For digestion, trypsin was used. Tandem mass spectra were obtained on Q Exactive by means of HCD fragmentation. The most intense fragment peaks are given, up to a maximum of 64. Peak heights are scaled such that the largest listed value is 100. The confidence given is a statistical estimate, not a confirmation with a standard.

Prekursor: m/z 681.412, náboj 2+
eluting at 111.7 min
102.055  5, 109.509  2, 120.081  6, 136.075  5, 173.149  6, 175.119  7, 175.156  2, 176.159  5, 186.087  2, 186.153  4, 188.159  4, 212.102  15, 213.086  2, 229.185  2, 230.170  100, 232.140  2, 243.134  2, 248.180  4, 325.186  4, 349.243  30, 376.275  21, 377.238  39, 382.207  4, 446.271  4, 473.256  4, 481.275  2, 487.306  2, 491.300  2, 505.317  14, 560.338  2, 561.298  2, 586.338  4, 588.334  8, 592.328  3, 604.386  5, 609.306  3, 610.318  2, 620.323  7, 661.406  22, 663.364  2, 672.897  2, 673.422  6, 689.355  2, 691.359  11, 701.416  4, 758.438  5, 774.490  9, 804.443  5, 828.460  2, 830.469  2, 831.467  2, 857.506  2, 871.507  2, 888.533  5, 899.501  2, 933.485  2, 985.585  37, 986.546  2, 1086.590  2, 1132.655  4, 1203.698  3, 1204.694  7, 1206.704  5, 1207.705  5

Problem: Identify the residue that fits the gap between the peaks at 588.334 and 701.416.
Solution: The match is leucine or isoleucine (L/I): gap 113.082, residue mass 113.084.

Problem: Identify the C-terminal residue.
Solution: Lysine, i.e. K.

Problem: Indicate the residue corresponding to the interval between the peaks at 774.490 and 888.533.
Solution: Observed 114.043, residue mass 114.043, matched to asparagine (N).

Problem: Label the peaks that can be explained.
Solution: y1+ at 376.275 | y2+ at 505.317 | y3+ at 604.386 | y4+ at 661.406 | y5+ at 774.490 | y6+ at 888.533 | y7+ at 985.585 | b1+ at 377.238 | b3+ at 588.334 | b4+ at 701.416 | b5+ at 758.438 | b6+ at 857.506 | b7+ at 986.546 | y2-H2O+ at 487.306 | y6-NH3+ at 871.507 | a1+ at 349.243 | a3+ at 560.338 | a4+ at 673.422 | parent-NH3++ at 672.897 | int PN at 212.102 | int PNI at 325.186 | int PNIG at 382.207 | int PNIGV at 481.275 | int PNIGVE at 610.318 | immonium E at 102.055 | immonium F at 120.081 | intact tag at 230.170

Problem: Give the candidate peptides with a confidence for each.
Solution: (tmt)-FPNIGVEK(tmt)
Assignment confidence: confident